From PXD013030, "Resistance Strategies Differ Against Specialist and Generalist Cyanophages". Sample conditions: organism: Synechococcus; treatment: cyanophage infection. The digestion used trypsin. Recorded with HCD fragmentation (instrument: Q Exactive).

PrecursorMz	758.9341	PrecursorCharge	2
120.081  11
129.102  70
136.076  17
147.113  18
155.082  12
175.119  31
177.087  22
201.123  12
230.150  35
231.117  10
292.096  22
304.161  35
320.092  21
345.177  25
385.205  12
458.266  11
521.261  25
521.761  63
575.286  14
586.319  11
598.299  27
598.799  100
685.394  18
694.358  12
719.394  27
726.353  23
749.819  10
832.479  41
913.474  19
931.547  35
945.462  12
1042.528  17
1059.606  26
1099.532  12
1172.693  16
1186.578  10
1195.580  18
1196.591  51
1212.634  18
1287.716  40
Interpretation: TKDLQVIEATATVK
Est. probability: 99%
PTMs: none
Formula: C66H117N17O23
Monoisotopic mass: 1515.8508 Da
Mass error: +1.9 ppm
Explained intensity: 37%
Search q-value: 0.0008
Neutral mass: 1515.854 Da
Residues the ladder does not order: T1-K2, E8-V13
Identified fragments: {"147.113": "y1", "719.394": "y7", "832.479": "y8", "931.547": "y9", "1059.606": "y10", "1172.693": "y11", "1287.716": "y12", "230.150": "b2", "345.177": "b3", "458.266": "b4", "586.319": "b5", "685.394": "b6", "129.102": "y1-H2O"}